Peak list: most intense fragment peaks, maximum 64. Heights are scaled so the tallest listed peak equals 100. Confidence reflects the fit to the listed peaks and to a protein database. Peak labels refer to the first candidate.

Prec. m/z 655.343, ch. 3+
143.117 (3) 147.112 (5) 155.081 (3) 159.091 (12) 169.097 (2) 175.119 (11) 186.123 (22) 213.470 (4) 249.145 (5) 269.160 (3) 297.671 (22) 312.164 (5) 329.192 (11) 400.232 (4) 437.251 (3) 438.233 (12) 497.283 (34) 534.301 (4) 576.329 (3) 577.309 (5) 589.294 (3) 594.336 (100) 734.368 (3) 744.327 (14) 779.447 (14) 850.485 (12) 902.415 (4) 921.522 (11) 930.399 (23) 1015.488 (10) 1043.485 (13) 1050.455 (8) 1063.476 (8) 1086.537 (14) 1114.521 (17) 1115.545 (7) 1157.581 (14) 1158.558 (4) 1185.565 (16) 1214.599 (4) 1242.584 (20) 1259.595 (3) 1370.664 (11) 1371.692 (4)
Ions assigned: -
Proposed peptides: unassigned
Neutral mass: 1963.007 Da

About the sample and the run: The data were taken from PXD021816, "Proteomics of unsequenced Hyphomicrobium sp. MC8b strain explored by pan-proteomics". Species: Hyphomicrobium sp. MC8b. The sample: strain: MC8b; material: cells; medium: mineral minimal medium; time: exponential phase; genome: PRJEB40967. The proteins were cleaved with trypsin. The peptides were measured on Q Exactive HF.